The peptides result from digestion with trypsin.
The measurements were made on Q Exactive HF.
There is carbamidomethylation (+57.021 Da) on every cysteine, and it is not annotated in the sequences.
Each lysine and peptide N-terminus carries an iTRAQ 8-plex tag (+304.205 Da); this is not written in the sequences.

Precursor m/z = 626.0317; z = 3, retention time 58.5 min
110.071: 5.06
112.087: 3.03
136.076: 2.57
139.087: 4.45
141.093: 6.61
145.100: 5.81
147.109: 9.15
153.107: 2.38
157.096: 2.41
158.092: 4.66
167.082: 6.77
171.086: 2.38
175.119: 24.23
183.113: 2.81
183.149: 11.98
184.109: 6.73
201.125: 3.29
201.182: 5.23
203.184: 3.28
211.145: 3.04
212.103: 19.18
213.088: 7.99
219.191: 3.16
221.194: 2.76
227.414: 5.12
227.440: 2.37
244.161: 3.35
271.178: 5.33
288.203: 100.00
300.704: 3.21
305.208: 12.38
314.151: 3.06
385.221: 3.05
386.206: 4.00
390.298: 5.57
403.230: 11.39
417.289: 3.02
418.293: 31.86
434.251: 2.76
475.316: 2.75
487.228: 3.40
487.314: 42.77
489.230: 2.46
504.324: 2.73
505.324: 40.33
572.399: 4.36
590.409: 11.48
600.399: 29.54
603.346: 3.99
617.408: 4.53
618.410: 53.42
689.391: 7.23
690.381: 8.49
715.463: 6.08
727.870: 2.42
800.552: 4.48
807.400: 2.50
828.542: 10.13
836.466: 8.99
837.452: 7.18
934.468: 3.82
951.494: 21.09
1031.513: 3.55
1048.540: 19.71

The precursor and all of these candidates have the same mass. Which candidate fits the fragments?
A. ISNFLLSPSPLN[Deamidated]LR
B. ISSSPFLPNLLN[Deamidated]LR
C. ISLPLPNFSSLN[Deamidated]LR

Option C, ISLPLPNFSSLN[Deamidated]LR. Per candidate, the matched b and y ions number 5 for A, 5 for B and 13 for C.

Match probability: 0.99
Annotation: y2 (288.203), b3 (618.410), b2-H2O (487.314), b2 (505.324), b1 (418.293), b3-H2O (600.399), y1 (175.119), y8 (951.494), y9 (1048.540), PN internal (212.103), LP-CO internal (183.149), a3 (590.409), y3 (403.230), b5 (828.542), y6 (690.381), y7 (837.452), PN-CO internal (184.109), b4 (715.463), a1 (390.298), y2-NH3 (271.178), y1-NH3 (158.092), a5 (800.552), y3-NH3 (386.206), y5 (603.346), y8-NH3 (934.468), y9-NH3 (1031.513), SL internal (201.125), y3-H2O (385.221), LP internal (211.145), imm. R-NH3 (112.087), SL-H2O internal (183.113)